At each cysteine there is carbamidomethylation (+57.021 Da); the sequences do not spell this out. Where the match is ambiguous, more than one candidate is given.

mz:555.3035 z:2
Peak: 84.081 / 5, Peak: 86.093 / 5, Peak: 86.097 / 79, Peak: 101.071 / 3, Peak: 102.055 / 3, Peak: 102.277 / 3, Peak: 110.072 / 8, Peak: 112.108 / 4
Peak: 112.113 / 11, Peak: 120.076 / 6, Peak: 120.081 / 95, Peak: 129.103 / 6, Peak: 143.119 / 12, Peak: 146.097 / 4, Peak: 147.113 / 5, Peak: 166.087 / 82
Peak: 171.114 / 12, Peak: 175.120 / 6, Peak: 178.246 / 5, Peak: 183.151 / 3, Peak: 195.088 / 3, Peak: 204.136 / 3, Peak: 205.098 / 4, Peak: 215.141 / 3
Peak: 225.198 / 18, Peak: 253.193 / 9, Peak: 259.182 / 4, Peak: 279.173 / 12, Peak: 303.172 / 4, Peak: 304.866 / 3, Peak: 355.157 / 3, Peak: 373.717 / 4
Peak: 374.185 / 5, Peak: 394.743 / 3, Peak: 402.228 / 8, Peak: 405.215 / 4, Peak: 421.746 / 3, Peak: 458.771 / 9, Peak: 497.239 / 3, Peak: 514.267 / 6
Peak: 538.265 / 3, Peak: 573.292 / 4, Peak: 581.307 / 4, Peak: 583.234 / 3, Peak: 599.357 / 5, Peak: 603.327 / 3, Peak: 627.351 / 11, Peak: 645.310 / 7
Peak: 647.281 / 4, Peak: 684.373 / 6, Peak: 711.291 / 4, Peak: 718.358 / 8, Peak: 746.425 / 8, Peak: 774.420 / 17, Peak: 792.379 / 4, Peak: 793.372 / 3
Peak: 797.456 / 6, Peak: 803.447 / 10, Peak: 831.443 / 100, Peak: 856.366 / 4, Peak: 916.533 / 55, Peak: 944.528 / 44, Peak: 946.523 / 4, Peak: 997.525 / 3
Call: IDRELFGLF
Confidence in the match: good, 95%
Formula: C53H80N12O14
Calculated mass: 1108.5917 Da
Precursor error: +0.7 ppm
Bond coverage: 5 of 8
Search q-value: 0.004
Observed mass: 1108.592 Da
Fragment assignments:
166.09	y1
279.17	y2
514.27	b4
627.35	b5
774.42	b6
831.44	b7
944.53	b8
497.24	b4-NH3
599.36	a5
746.43	a6
803.45	a7
916.53	a8
143.12	int GL-CO
171.11	int GL
205.10	int FG
86.10	Imm-L/I
102.06	Imm-E
120.08	Imm-F

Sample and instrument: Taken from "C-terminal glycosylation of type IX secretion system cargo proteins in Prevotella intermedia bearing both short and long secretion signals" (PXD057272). Sample organism: Prevotella intermedia ATCC 25611 = DSM 20706. Conditions of this sample: strain: ATCC 25611; medium: brain-heart infusion and tryptic soy broth with hemin, vitamin K and cysteine; time: 24 h growth. Enzyme: trypsin. The data come from Orbitrap Fusion Lumos.